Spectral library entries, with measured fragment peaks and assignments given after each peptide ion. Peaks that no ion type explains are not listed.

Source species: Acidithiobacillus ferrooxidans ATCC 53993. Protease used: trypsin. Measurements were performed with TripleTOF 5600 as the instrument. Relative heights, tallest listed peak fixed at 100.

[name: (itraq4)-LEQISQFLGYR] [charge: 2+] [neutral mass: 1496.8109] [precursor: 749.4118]
ion at 175.12, 21 <y1> / ion at 230.20, 24 <a1> / ion at 258.19, 22 <b1> / ion at 487.30, 31 <a3> / ion at 508.28, 20 <y4> / ion at 515.30, 32 <b3> / ion at 628.36, 36 <b4> / ion at 655.36, 20 <y5>
ion at 715.40, 26 <b5> / ion at 870.45, 48 <y7> / ion at 983.52, 47 <y8> / ion at 1111.58, 52 <y9> / ion at 1222.64, 25 <y10-H2O> / ion at 1240.62, 77 <y10> / ion at 1497.81, 100 <prec>
$$$$
Reliability: 99%

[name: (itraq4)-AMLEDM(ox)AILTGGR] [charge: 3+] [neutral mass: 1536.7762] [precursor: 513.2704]
ion at 175.12, 17 <y1> / ion at 272.16, 28 <int LTG> / ion at 347.18, 16 <b2> / ion at 390.21, 22 <y4> / ion at 460.27, 24 <b3> / ion at 503.29, 44 <y5> / ion at 587.29, 100 <y11-H2O^2> / ion at 589.30, 21 <b4>
ion at 616.37, 18 <y6> / ion at 704.34, 47 <b5> / ion at 922.41, 12 <b7>
$$$$
Reliability: 90%

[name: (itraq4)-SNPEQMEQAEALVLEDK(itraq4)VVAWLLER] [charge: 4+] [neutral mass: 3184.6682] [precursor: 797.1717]
ion at 145.11, 13 <cleaved tag> / ion at 175.12, 10 <y1> / ion at 346.18, 54 <b2> / ion at 355.16, 12 <int PEQ> / ion at 443.24, 13 <b3> / ion at 517.27, 10 <int EDK(itraq4)> / ion at 530.33, 10 <y4> / ion at 544.28, 18 <a4>
ion at 572.27, 66 <b4> / ion at 629.39, 27 <y9^2> / ion at 672.34, 14 <a5> / ion at 700.33, 100 <b5> / ion at 716.40, 17 <y5> / ion at 787.44, 30 <y6> / ion at 831.37, 42 <b6> / ion at 886.50, 35 <y7>
ion at 960.42, 33 <b7> / ion at 985.57, 22 <y8> / ion at 1088.46, 12 <b8> / ion at 1159.50, 10 <b9> / ion at 1257.76, 19 <y9> / ion at 1372.79, 15 <y10> / ion at 1501.85, 10 <y11> / ion at 1614.92, 26 <y12>
ion at 1713.99, 16 <y13> / ion at 1898.10, 11 <y15> / ion at 2027.15, 9 <y16>
$$$$
Reliability: 99%